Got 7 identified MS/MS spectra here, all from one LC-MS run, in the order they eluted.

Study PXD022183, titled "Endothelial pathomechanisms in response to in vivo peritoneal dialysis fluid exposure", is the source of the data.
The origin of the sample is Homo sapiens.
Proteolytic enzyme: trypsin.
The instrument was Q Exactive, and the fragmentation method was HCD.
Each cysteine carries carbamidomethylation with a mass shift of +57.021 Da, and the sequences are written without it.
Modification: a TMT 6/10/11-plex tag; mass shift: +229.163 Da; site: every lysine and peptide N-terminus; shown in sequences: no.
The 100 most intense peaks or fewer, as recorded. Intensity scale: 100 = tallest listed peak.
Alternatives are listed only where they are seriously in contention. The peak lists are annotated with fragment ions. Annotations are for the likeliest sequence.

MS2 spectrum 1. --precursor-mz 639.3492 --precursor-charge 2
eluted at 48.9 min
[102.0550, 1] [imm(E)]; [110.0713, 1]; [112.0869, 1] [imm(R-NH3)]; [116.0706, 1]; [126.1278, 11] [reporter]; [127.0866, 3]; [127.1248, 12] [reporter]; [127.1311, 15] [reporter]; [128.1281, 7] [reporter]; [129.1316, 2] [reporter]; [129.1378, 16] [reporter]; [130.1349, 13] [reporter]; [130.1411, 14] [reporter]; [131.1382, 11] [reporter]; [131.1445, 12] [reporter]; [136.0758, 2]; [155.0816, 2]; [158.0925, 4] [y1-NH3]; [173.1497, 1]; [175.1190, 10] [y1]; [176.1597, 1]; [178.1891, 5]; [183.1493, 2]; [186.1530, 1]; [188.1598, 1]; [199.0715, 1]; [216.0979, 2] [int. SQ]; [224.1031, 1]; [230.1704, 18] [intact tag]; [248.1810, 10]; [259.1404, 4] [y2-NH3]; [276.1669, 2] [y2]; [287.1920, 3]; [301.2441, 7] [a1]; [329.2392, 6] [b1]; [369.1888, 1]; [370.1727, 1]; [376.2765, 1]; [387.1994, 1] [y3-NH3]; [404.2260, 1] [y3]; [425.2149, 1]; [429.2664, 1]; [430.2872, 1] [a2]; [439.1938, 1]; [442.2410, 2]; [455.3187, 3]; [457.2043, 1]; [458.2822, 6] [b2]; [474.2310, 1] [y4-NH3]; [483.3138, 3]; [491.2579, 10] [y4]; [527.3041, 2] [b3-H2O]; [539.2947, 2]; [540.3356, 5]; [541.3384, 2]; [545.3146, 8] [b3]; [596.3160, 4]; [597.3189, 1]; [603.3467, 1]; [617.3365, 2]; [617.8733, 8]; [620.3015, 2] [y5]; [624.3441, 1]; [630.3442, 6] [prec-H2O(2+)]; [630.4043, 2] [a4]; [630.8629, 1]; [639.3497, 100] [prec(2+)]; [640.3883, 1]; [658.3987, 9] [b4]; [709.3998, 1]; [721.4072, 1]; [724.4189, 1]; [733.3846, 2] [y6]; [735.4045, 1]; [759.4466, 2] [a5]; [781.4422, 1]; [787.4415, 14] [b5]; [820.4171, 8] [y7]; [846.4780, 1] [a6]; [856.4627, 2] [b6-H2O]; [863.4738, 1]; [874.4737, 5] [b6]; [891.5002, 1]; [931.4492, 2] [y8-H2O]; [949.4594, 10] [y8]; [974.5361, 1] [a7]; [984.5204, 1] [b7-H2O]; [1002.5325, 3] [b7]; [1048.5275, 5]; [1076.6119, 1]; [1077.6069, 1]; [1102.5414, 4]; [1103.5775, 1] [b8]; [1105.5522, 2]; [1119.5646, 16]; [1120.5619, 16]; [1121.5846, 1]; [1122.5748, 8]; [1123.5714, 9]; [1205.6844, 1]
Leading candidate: VESLESQTR (confidence 99%)
Modifications: only the fixed ones; Calculated mass: 1276.6826 Da; Intensity explained: 71%; Cleavages seen: 8 of 8; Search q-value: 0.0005

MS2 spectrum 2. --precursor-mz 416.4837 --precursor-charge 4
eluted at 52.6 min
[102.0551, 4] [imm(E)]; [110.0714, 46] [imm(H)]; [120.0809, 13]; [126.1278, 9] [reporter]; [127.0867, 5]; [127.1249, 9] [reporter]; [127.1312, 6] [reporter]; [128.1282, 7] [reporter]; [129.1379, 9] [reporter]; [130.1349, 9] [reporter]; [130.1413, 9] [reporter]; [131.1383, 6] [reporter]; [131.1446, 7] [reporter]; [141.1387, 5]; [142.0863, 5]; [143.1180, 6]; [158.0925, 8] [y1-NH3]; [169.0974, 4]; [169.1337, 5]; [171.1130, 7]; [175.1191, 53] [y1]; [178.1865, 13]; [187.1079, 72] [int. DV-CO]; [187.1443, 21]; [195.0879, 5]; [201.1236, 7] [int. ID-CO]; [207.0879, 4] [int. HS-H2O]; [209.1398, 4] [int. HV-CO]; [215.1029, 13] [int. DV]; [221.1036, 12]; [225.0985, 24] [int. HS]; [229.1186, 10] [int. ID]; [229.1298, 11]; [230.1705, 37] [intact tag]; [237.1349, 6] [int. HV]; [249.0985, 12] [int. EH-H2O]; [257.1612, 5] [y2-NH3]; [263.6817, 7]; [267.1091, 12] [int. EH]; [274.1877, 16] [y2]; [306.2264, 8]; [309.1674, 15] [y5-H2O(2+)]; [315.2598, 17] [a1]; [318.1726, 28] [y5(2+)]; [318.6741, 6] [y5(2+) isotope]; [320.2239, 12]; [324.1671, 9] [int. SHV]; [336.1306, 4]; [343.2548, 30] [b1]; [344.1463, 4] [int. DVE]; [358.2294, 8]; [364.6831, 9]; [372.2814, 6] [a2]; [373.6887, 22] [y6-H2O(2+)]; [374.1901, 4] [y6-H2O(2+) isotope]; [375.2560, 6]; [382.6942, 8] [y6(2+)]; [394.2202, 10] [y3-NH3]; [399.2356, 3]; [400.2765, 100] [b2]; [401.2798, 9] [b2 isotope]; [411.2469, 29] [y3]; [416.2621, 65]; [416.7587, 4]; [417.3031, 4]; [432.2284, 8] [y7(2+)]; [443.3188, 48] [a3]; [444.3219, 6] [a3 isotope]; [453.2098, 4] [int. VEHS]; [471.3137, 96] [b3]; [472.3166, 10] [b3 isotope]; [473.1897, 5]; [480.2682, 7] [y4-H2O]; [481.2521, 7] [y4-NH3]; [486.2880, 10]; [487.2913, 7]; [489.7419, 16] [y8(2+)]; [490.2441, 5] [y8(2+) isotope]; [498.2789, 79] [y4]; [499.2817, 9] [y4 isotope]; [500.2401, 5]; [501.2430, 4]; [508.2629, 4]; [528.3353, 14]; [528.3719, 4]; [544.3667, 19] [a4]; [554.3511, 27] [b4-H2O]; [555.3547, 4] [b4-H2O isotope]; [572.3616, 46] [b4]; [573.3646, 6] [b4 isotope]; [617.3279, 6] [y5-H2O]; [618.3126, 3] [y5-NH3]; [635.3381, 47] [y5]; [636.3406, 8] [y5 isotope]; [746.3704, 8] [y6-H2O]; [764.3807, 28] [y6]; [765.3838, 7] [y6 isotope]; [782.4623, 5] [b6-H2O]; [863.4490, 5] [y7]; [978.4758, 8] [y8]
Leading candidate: LGATIDVEHSHVR (confidence 99%)
Modifications: only the fixed ones; Calculated mass: 1661.9052 Da; Intensity explained: 81%; Cleavages seen: 12 of 12; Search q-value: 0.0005

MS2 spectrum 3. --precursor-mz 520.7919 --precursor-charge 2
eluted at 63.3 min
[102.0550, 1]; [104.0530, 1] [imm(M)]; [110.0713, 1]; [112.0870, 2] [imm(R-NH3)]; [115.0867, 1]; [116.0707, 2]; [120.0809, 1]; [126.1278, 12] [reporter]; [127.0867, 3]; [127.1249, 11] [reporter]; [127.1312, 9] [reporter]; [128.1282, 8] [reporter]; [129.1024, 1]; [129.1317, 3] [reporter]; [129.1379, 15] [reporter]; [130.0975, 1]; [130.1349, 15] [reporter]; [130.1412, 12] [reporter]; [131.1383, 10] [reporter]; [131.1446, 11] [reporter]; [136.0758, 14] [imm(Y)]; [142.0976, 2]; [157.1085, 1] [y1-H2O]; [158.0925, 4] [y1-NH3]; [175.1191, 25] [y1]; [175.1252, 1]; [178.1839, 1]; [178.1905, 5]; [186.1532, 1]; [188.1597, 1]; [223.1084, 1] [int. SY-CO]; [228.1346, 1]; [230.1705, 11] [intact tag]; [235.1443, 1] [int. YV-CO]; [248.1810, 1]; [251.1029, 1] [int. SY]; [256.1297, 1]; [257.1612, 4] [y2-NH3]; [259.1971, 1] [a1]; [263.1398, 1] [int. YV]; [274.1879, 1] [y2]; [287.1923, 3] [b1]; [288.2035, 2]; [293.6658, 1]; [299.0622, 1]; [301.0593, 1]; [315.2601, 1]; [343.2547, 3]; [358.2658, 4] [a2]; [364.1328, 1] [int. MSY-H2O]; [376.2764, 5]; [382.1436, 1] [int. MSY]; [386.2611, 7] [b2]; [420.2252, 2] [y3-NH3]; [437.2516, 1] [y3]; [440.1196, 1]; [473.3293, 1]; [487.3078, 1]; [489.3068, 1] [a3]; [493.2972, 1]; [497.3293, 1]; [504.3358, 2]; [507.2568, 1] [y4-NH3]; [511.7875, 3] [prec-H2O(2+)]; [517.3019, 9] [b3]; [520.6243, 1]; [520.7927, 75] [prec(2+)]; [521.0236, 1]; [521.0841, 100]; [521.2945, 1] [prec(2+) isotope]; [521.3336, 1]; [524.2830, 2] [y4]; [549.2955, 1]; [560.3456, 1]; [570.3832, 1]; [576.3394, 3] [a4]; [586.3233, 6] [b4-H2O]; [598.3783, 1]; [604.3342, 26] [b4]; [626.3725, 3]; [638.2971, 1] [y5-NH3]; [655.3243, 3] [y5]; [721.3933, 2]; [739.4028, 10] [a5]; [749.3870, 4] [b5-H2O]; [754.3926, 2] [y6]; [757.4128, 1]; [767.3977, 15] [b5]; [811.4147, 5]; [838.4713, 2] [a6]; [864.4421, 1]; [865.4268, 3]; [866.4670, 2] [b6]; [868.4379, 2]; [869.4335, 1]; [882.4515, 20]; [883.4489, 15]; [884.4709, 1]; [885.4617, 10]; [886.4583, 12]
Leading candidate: GVMSYVR (confidence 99%)
Modifications: only the fixed ones; Calculated mass: 1039.5687 Da; Intensity explained: 61%; Cleavages seen: 6 of 6; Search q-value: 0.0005

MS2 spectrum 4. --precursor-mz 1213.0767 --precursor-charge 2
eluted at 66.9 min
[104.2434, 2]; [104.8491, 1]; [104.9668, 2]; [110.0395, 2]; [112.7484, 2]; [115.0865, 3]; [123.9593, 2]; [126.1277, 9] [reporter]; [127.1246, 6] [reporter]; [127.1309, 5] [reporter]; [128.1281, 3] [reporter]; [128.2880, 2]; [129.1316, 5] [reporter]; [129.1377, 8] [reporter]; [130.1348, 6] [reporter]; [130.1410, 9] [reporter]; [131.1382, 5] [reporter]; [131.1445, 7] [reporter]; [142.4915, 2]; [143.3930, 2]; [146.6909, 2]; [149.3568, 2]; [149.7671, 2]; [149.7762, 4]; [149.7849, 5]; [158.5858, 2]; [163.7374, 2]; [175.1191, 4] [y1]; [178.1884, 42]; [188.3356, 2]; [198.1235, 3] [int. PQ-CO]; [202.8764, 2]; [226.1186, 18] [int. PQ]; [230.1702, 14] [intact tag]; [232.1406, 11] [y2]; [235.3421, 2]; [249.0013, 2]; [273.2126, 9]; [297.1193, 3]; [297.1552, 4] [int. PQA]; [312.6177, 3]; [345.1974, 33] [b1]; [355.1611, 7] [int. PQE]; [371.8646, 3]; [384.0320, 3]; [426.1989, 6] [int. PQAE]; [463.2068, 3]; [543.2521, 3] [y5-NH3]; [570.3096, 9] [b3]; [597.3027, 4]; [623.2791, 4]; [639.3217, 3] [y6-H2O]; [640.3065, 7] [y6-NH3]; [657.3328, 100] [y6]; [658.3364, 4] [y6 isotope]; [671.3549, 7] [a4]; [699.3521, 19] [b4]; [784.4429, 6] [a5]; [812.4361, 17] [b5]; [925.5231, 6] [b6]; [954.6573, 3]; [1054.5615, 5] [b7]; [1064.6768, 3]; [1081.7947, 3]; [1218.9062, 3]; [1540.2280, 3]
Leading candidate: DPQELLEGGNQGEGDPQAEGR (confidence 90%)
Modifications: only the fixed ones; Calculated mass: 2424.1356 Da; Intensity explained: 72%; Cleavages seen: 9 of 20; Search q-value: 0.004

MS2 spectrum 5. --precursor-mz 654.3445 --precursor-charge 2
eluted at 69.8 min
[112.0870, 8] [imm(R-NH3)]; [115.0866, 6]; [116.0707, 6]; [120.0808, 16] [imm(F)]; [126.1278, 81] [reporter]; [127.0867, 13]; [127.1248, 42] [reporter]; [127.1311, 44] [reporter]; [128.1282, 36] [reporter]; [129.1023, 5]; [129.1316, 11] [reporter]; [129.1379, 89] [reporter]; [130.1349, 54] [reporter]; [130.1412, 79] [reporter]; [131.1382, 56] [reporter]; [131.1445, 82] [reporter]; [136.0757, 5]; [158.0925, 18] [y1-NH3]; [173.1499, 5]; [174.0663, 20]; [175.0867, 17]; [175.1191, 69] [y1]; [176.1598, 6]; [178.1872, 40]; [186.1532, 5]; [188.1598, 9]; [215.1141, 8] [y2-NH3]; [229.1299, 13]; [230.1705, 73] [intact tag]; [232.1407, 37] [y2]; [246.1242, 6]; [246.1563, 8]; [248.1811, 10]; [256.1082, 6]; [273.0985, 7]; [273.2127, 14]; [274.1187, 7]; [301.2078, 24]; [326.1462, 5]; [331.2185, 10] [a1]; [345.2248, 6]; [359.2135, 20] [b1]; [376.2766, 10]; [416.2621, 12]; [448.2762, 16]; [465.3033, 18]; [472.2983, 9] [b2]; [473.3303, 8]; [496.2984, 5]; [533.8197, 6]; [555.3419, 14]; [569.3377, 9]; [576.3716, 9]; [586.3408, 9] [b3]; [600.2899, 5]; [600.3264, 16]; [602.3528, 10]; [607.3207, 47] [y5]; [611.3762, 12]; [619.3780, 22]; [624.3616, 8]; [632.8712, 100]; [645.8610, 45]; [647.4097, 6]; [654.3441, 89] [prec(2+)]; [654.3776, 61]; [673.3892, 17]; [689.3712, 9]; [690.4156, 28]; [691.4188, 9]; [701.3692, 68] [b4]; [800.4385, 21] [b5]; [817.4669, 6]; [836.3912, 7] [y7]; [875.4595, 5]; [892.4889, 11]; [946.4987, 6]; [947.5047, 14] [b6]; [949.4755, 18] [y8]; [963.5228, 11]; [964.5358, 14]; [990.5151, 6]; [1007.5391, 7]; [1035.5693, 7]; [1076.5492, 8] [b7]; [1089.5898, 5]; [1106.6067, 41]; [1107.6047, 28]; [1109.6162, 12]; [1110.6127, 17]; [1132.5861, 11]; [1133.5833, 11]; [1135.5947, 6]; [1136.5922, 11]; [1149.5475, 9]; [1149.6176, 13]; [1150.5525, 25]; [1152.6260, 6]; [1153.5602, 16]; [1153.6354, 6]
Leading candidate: EINDVFEGR (confidence 99%)
Modifications: only the fixed ones; Calculated mass: 1306.6720 Da; Intensity explained: 53%; Cleavages seen: 8 of 8; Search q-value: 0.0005

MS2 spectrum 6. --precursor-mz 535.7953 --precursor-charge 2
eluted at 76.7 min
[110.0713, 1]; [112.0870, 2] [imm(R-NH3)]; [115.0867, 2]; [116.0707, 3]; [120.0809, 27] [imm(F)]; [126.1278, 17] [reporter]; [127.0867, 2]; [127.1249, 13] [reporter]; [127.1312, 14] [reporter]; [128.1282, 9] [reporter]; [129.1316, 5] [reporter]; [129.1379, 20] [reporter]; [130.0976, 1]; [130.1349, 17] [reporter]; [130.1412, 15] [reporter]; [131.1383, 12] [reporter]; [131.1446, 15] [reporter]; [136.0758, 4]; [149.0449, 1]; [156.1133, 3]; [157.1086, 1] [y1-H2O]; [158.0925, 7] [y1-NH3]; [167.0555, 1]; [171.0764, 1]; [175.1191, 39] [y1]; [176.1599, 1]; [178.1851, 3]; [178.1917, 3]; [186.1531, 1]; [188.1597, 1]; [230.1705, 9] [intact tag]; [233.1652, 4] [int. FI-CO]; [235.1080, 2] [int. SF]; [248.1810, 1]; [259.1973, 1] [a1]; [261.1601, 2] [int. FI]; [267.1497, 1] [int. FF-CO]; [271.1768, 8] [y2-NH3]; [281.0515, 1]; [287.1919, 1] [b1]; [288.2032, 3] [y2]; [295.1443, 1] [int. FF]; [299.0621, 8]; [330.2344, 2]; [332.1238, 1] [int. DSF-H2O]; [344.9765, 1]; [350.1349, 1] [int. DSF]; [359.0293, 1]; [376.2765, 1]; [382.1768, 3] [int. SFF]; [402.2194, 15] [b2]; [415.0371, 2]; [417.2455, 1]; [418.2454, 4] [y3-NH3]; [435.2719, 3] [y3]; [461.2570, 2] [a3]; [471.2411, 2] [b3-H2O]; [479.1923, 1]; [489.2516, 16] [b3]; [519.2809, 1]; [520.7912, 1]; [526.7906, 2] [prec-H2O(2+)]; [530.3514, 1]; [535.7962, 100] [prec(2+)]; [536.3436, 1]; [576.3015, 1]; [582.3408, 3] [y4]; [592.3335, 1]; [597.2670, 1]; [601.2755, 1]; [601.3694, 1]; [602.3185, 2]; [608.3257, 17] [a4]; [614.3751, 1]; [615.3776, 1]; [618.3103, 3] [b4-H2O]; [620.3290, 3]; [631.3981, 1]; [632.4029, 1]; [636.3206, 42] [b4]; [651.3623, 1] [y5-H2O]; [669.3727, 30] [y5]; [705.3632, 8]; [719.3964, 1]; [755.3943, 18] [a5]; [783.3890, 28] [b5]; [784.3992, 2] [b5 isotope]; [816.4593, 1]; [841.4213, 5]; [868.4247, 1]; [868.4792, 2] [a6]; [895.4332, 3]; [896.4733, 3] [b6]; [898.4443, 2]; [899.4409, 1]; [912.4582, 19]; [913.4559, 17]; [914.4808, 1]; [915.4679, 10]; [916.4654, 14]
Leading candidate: GDSFFIR (confidence 98%)
Modifications: only the fixed ones; Calculated mass: 1069.5759 Da; Intensity explained: 79%; Cleavages seen: 6 of 6; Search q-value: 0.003

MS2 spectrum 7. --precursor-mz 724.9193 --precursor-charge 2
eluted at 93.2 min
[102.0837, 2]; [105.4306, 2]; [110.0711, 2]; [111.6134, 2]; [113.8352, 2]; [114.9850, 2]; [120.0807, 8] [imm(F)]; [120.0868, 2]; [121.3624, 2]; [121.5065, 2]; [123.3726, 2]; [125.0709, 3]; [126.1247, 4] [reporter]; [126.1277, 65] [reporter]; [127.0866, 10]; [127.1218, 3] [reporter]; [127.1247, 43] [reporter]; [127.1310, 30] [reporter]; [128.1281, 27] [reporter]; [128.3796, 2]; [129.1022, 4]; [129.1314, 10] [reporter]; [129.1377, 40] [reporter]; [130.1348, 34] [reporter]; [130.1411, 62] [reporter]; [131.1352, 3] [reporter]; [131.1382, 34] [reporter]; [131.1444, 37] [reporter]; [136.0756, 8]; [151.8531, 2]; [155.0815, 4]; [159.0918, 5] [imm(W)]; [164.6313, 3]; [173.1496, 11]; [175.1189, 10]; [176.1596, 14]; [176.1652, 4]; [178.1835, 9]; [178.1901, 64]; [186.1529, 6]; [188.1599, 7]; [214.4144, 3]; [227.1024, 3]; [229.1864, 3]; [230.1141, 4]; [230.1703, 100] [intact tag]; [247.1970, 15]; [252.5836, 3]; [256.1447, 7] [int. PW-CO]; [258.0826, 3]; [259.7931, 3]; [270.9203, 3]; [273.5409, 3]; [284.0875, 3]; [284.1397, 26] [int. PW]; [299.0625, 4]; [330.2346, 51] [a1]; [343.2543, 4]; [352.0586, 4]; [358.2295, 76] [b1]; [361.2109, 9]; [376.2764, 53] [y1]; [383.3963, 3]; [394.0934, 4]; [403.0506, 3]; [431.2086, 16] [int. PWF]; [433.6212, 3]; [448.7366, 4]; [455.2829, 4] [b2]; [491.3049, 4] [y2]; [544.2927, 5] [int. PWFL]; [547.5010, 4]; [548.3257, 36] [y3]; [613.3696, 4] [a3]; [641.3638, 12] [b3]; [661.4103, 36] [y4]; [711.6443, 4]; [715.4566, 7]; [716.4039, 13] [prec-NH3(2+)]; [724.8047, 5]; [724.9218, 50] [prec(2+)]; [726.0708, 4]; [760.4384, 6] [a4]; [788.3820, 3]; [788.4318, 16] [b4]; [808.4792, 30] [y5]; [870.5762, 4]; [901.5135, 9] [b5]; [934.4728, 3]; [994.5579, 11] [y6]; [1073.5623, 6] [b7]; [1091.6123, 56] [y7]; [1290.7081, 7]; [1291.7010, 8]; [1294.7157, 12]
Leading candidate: QPWFLGDK (confidence 99%)
Modifications: only the fixed ones; Calculated mass: 1447.8229 Da; Intensity explained: 76%; Cleavages seen: 7 of 7; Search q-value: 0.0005